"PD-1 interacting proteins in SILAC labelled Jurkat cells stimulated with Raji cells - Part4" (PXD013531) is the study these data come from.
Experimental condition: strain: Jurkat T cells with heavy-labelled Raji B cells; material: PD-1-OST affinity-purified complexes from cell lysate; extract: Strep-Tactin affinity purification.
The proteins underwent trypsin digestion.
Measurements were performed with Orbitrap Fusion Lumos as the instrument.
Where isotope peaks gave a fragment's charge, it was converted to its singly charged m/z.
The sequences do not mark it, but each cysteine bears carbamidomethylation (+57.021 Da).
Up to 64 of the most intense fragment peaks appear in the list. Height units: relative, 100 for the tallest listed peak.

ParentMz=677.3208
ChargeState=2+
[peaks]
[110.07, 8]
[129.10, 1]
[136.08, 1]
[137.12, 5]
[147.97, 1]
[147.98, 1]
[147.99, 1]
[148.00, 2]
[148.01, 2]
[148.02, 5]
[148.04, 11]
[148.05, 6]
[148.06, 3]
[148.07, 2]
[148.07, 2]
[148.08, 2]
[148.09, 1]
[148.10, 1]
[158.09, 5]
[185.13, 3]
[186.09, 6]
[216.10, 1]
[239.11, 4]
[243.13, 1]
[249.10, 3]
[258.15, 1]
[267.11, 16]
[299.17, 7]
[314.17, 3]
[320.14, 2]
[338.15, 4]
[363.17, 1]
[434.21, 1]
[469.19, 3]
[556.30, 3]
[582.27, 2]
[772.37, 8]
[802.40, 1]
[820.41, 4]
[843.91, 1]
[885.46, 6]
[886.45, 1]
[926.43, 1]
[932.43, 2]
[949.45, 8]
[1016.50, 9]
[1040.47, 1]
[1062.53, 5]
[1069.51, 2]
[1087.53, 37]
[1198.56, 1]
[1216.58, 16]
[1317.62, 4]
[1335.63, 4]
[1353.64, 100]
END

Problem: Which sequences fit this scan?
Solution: HEAMITDLEER(+10)
Confidence in the match: confident, 99%

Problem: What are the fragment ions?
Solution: 110.07 (imm(H)) | 185.13 (y1) | 239.11 (a2) | 249.10 (b2-H2O) | 267.11 (b2) | 314.17 (y2) | 320.14 (b3-H2O) | 338.15 (b3) | 469.19 (b4) | 556.30 (y4) | 582.27 (b5) | 772.37 (y6) | 885.46 (y7) | 1016.50 (y8) | 1040.47 (b9) | 1087.53 (y9) | 1198.56 (y10-H2O) | 1216.58 (y10) | 1353.64 (precursor)

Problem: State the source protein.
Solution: Myosin-9 (MYH9, P35579), residues 1025 to 1035.